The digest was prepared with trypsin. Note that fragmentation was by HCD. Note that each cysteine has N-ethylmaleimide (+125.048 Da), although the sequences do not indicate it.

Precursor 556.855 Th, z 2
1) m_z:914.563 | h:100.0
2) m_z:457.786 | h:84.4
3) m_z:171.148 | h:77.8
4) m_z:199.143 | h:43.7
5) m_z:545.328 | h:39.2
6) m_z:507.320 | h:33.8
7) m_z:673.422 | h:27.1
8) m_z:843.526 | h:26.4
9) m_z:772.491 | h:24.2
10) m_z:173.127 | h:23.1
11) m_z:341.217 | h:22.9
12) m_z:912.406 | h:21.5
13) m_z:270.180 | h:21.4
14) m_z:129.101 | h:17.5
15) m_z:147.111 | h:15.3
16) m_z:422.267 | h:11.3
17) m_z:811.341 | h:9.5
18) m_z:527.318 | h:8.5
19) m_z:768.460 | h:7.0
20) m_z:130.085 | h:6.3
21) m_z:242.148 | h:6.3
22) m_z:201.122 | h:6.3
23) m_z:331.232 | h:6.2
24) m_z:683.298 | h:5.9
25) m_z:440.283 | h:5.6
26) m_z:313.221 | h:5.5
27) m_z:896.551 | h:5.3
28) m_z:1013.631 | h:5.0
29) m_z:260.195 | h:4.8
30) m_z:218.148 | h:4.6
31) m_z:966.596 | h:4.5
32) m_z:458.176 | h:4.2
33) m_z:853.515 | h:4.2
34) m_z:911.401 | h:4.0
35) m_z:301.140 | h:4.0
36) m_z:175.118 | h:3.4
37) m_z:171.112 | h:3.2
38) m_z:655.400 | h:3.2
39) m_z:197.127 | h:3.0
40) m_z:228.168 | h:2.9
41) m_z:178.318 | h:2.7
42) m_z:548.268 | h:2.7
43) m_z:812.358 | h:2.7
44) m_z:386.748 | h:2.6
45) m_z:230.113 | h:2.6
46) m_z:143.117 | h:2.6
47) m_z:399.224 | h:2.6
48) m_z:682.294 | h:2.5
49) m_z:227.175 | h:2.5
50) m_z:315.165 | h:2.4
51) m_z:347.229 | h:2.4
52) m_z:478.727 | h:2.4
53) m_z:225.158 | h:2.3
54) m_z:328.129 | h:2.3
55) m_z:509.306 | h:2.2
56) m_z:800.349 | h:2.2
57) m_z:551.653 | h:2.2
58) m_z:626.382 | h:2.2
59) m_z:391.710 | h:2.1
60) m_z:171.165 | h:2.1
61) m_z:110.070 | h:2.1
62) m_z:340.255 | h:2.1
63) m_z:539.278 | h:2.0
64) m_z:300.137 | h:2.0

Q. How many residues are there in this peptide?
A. It has 11 residues.

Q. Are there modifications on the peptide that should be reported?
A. None.

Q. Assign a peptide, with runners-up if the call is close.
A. VVAAVKPTSLK
Probability correct: 0.99

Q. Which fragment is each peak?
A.
914.563	y9
457.786	y9++
171.148	a2
199.143	b2
545.328	y5
507.320	y10++
673.422	y6
843.526	y8
772.491	y7
173.127	int. SL-CO
341.217	b4
270.180	b3
129.101	y1-H2O
147.111	y1
422.267	y8++
527.318	y5-H2O
130.085	y1-NH3
242.148	int. VAA
201.122	int. SL
440.283	b5
313.221	a4
896.551	y9-H2O
1013.631	y10
260.195	y2
966.596	b10
853.515	b9
171.112	int. VA
228.168	int. VK
386.748	y7++
143.117	int. VA-CO
399.224	int. PTSL
347.229	y3